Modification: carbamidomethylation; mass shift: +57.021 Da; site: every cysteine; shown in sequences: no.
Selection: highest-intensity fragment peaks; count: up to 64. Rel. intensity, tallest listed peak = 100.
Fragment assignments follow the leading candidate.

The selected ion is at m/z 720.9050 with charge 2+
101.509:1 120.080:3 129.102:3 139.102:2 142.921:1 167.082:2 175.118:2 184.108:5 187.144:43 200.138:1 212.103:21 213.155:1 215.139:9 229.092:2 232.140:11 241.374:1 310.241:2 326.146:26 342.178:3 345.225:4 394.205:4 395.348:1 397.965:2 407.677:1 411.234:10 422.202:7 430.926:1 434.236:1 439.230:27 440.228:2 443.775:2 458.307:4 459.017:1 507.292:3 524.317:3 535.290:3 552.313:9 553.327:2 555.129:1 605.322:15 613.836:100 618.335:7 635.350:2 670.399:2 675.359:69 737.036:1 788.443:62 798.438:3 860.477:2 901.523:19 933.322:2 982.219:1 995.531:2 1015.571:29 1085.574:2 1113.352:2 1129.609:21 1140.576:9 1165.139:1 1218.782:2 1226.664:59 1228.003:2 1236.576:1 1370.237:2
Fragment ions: {"y11++": 613.836, "y6": 675.359, "y7": 788.443, "y11": 1226.664, "a2": 187.144, "y9": 1015.571, "internal IPNN": 439.230, "internal PNN": 326.146, "internal PN": 212.103, "y10": 1129.609, "y8": 901.523, "y11-NH3++": 605.322, "y2": 232.140, "internal PNNLI": 552.313, "b2": 215.139, "y5": 618.335, "internal PN-CO": 184.108, "y3": 345.225, "y4": 458.307, "internal NNL": 342.178, "internal NN": 229.092, "b6-H2O": 635.350, "y1": 175.118}
Match: TIPNNLIGCIIGR
Est. probability: 99%
Molecular formula: C62H109N19O18S
Monoisotopic mass: 1439.7919 Da
Precursor error: +2.5 ppm
Cleavages seen: 11 of 12
Source protein: Poly(rC)-binding protein 1 (PCBP1, Q15365)
Protein positions: 285-297
Neutral mass: 1439.795 Da

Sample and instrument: Sample origin: Homo sapiens. The spectra were recorded with HCD fragmentation.